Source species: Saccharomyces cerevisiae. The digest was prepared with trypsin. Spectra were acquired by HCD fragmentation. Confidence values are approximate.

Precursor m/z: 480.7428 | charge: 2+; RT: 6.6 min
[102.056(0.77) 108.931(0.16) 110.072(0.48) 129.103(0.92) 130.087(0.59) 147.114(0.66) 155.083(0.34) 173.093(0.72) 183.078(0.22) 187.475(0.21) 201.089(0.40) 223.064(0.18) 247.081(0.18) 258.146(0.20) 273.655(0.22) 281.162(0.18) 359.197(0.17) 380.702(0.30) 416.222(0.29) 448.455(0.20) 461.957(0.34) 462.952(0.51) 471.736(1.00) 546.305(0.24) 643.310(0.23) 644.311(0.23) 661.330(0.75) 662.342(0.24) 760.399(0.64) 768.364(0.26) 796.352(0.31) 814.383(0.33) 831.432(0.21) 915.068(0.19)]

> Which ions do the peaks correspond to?
147.114 → y1
546.305 → y4
273.655 → y4++
661.330 → y5
760.399 → y6
380.702 → y6++
831.432 → y7
416.222 → y7++
201.089 → b2
129.103 → y1-H2O
130.087 → y1-NH3
258.146 → y2-H2O
183.078 → b2-H2O
102.056 → a1
173.093 → a2
471.736 → precursor-H2O++

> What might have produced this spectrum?
EAVDRNEK
How sure: 0.99
Also possible: -

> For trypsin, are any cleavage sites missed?
The count is 1, after R5.

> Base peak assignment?
m/z 471.736 is identified as precursor-H2O++, representing the whole peptide after loss of water.